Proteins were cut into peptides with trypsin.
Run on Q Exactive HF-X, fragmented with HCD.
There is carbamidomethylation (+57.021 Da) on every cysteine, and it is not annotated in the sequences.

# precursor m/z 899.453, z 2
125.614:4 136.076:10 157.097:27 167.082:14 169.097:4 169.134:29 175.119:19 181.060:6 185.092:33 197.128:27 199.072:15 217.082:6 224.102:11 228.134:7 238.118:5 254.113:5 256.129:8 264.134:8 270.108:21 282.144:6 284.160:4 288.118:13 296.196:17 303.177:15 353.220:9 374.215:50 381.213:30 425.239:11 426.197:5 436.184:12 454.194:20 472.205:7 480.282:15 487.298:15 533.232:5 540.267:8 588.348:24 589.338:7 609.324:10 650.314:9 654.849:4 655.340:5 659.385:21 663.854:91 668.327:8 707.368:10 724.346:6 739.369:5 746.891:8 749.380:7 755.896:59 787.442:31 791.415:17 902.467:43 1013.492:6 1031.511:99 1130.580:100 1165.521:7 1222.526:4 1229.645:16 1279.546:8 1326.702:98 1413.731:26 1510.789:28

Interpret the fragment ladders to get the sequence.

Precursor m/z = 899.453, charge = 2+, neutral mass = 1796.891 Da.

From the C-terminus, the y series, with water plus one proton (19.018) as its origin:
y1 175.119: +156.101 = R
y2 303.177: +128.058 = Q
y3 374.215: +71.038 = A
y4 487.298: +113.083 = L/I
y5 588.348: +101.050 = T
y6 659.385: +71.037 = A
y7 787.442: +128.057 = Q
y8 902.467: +115.025 = D
y9 1031.511: +129.044 = E
y10 1130.580: +99.069 = V
y11 1229.645: +99.065 = V
y12 1326.702: +97.057 = P
y13 1413.731: +87.029 = S
y14 1510.789: +97.058 = P
Step from the last y ion to MH+: 287.11 = possibly T + W

The b-ion series, read from the N-terminus, with a start of 1.007 (one proton):
b2 217.082: +216.075 = possibly D + T, or E + S
b3 288.118: +71.036 = A
b5 472.205: +184.087 = possibly P + S
b7 668.327: +196.122 = possibly P + V

Partial sequence: (216.075 Da)APSPVVEDQATLAQR. Each L may be isoleucine.

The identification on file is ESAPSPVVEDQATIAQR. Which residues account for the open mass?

216.075 Da is ES, whose residues add up to 216.075.
The peptide's calculated mass is 1796.890 Da.

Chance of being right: 0.99
Fragment annotation: 157.097: int(PS-CO), 167.082: int(PS-H2O), 169.097: int(AP), 169.134: int(PV-CO), 175.119: y1, 185.092: int(PS), 197.128: int(PV), 199.072: b2-H2O, 217.082: b2, 238.118: int(SAP-H2O), 256.129: int(SAP), 264.134: int(PSP-H2O), 270.108: b3-H2O, 282.144: int(PSP), 284.160: int(SPV), 288.118: b3, 296.196: int(PVV), 303.177: y2, 374.215: y3, 381.213: int(PSPV), 425.239: int(PVVE), 454.194: b5-H2O, 472.205: b5, 480.282: int(PSPVV), 487.298: y4, 540.267: int(PVVED), 588.348: y5, 609.324: int(PSPVVE), 650.314: b7-H2O, 654.849: y12-H2O 2+, 655.340: y12-NH3 2+, 659.385: y6, 663.854: y12 2+, 668.327: b7, 707.368: y13 2+, 746.891: y14-H2O 2+, 749.380: b8-H2O, 755.896: y14 2+, 787.442: y7, 791.415: y15 2+, 902.467: y8, 1013.492: y9-H2O, 1031.511: y9, 1130.580: y10, 1229.645: y11, 1326.702: y12, 1413.731: y13, 1510.789: y14